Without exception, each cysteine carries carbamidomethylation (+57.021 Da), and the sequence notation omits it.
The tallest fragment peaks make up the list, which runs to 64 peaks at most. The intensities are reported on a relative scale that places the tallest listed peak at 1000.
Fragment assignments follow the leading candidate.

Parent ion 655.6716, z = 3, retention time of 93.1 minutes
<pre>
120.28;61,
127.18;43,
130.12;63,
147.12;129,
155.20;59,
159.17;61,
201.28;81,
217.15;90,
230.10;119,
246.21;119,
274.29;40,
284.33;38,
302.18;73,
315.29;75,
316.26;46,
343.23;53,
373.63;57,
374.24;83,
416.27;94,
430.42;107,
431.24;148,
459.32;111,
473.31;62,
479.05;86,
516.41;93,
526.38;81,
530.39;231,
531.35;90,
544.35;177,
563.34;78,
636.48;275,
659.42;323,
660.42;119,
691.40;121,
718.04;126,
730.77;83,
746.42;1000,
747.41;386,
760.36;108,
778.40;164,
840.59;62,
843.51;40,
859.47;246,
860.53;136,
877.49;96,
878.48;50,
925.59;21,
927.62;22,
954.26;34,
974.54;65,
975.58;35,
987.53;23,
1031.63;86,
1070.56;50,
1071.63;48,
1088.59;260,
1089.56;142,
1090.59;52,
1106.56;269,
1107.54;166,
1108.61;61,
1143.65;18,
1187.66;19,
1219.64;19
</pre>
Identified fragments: y1 +K at 147.12, y2 +V at 246.21, y4 +NV at 459.32, y4^2+ at 230.10, y5 +A at 530.39, y6 +E at 659.42, y7 +S at 746.42, y8^2+ +L at 430.42, y9 +D at 974.54, y10 +G at 1031.63, y10^2+ at 516.41, y11 +G at 1088.59, y12 +V at 1187.66, b2 +GP at 155.20, b3 +F at 302.18, b4 +E at 431.24, b5 +I at 544.35, b6 +F at 691.40, b7 +S at 778.40, b8 +V at 877.49, b11 +GGD at 1106.56, b12 +L at 1219.64, y1-NH3 at 130.12, y11-H2O at 1070.56, b5-H2O at 526.38, b7-H2O at 760.36, a2 at 127.18, a3 at 274.29, y8 or b8-H2O at 859.47, y5 13C at 531.35, y6 13C at 660.42, y7 13C at 747.41, b8 13C at 878.48, y9 13C at 975.58, y11 13C at 1089.56, b11 13C at 1107.54
Putative IDs:
1. GPFEIFSVGGDLSEANVVK (99%)
Theoretical neutral mass: 1963.9891 Da | Error: +2.0 ppm | Backbone bonds with an ion: 16 of 18

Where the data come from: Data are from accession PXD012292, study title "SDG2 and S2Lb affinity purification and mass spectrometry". The sample originates from Arabidopsis thaliana. Experimental condition: material: seedlings; time: 10 days old. The enzyme used for digestion was trypsin. Run on Orbitrap Fusion. Expect fragment mass errors of up to 0.5 m/z.